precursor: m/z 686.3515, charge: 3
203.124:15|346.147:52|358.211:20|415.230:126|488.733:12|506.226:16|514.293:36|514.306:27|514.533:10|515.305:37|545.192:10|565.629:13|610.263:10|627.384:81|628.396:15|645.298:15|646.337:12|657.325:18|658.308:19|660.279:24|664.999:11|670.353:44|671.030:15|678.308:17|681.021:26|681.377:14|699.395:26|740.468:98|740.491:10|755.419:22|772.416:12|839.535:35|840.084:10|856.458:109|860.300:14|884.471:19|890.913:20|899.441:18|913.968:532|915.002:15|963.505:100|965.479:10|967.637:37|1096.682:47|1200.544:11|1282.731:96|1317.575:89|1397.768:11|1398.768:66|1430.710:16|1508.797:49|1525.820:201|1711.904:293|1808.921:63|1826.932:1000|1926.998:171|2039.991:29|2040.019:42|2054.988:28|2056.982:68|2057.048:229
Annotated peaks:
- 358.211: y3
- 415.230: y4
- 514.293: y5
- 627.384: y6
- 740.468: y7
- 839.535: y8
- 967.637: y9
- 1096.682: y10
- 1282.731: y12
- 1397.768: y13
- 699.395: y13(2+)
- 1525.820: y14
- 1711.904: y15
- 856.458: y15(2+)
- 1826.932: y16
- 913.968: y16(2+)
- 963.505: y17(2+)
- 346.147: b3
- 660.279: b5
- 1317.575: b11
- 1508.797: y14-NH3
- 1808.921: y16-H2O
- 203.124: a2
- 2057.048: precursor
Peptide matches:
* MVDWQDGEEKVIIVGPNK	99%
PTMs: none
Molecular formula: C91H145N23O29S
Mass error: +1.3 ppm

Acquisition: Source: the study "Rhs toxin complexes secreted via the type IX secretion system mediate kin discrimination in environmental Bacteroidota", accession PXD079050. The origin of the sample is Chryseobacterium nematophagum. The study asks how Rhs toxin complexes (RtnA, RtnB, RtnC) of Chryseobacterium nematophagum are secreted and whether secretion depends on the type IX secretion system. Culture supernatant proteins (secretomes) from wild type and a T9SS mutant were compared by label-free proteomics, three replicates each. The sample: material: culture supernatant (secreted proteins); genotype: wild type; time: overnight culture; extract: TCA precipitation. Digestion enzyme: trypsin. Measured on timsTOF HT.